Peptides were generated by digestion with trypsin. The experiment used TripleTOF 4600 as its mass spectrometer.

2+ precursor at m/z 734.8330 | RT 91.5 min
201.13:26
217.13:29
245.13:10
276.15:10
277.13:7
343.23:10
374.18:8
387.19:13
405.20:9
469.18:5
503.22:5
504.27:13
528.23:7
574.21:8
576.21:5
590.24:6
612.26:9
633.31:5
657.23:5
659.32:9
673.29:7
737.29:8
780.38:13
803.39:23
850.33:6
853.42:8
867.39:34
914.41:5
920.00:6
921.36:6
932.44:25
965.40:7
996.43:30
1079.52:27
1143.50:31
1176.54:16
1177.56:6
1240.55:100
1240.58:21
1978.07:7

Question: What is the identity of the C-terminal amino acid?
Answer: Residue: lysine (K).

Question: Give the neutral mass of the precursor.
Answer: The m/z less the proton mass (1.00728), all multiplied by 2, is 1467.651 Da.

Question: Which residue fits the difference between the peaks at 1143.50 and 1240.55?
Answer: A residue mass of 97.05, that of proline (P), matches the observed gap of 97.05.

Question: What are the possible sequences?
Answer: DLPFESM[Oxidation]EVEEK (prob. 99%)

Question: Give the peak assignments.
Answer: 201.13 a_2; 245.13 PF internal; 276.15 y_2; 374.18 PFE internal; 387.19 y_3-H2O; 405.20 y_3; 504.27 y_4; 612.26 y_10-NH3++; 633.31 y_5; 737.29 PFESM[Oxidation]E internal; 850.33 y_7-NH3; 867.39 y_7; 965.40 b_8; 996.43 y_8; 1143.50 y_9; 1240.55 y_10

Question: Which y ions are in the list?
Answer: y2, y3, y4, y5, y7, y8, y9 and y10.

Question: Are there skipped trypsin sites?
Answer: Missed cleavages: none.

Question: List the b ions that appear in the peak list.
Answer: b8.

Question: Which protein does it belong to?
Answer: Large ribosomal subunit protein mL39 (mrpl39.L, A0A974DL30), residues 227 to 238 (not unique: other genes encoding it, 1).